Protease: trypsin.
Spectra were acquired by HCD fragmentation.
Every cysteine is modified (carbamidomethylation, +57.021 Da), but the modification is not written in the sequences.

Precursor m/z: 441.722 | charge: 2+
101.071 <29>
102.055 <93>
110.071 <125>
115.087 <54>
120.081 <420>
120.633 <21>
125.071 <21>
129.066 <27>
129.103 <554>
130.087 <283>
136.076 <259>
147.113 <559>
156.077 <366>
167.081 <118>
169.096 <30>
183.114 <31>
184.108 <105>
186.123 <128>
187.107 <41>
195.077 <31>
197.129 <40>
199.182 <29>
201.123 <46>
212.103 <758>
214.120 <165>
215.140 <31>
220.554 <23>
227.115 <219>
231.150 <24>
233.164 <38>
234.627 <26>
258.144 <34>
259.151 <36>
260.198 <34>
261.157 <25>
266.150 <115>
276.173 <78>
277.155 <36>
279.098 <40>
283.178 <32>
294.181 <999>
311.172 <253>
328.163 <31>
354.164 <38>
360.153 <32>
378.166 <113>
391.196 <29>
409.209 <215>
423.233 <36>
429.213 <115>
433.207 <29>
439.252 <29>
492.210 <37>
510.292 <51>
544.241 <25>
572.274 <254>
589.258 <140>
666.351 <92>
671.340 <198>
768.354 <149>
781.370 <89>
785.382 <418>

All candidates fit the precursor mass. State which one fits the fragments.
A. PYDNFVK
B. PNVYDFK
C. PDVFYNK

PNVYDFK, candidate B.

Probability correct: 0.99
Fragment matches: 120.081: immonium F | 129.103: y1-18 | 130.087: y1-17 | 136.076: immonium Y | 147.113: y1 | 184.108: a2 | 186.123: internal NV-28 | 195.077: b2-17 | 212.103: b2 | 214.120: internal NV | 276.173: y2-18 | 277.155: y2-17 | 279.098: internal YD | 283.178: a3 | 294.181: y2 | 311.172: b3 | 378.166: internal VYD | 391.196: y3-18 | 409.209: y3 | 433.207: prec-17(2+) | 492.210: internal NVYD | 572.274: y4 | 589.258: b5 | 671.340: y5 | 768.354: y6-17 | 785.382: y6